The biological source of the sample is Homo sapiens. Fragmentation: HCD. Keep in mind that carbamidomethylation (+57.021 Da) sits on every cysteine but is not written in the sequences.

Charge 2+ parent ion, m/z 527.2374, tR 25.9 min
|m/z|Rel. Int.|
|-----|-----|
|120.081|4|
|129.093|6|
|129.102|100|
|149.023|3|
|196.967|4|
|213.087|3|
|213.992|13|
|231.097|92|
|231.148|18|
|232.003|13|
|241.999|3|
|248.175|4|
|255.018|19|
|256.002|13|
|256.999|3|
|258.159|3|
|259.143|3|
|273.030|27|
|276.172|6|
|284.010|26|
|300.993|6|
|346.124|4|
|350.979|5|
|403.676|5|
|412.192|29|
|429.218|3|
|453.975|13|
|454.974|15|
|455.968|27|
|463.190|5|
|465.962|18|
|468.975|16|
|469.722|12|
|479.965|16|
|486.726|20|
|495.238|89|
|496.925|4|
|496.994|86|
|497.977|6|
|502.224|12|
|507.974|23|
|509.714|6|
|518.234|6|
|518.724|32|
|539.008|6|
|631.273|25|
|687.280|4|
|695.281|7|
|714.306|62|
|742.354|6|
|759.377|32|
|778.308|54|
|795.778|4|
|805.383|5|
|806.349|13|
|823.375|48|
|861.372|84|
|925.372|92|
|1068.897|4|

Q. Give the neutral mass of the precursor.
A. M = (m/z − 1.00728) × 2 = 1052.460 Da.

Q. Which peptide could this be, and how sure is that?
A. KFM[Oxidation]ERDPD
Match probability: 99%

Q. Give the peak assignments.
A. y2 231.097 | y7 925.372 | prec-CH4SO++ 495.238 | y7-CH4SO 861.372 | y6-CH4SO 714.306 | y6 778.308 | b6 823.375 | prec-NH3++ 518.724 | b6-CH4SO 759.377 | b6++ 412.192 | y5 631.273 | b6-NH3 806.349 | y4 502.224 | prec-H2O++ 518.234 | b2 276.172 | y7++ 463.190 | b6-NH3++ 403.676 | a2 248.175 | y3 346.124 | immonium F 120.081 | b2-NH3 259.143 | y2-H2O 213.087 | b2-H2O 258.159

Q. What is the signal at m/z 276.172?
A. The signal at m/z 276.172 is annotated b2: the first 2 residues (KF), charge 1+.

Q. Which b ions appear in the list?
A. b2 and b6.

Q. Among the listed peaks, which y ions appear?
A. y2, y3, y4, y5, y6 and y7.

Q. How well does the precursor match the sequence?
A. The calculated value is m/z 527.2371, and the resulting error is +0.5 ppm.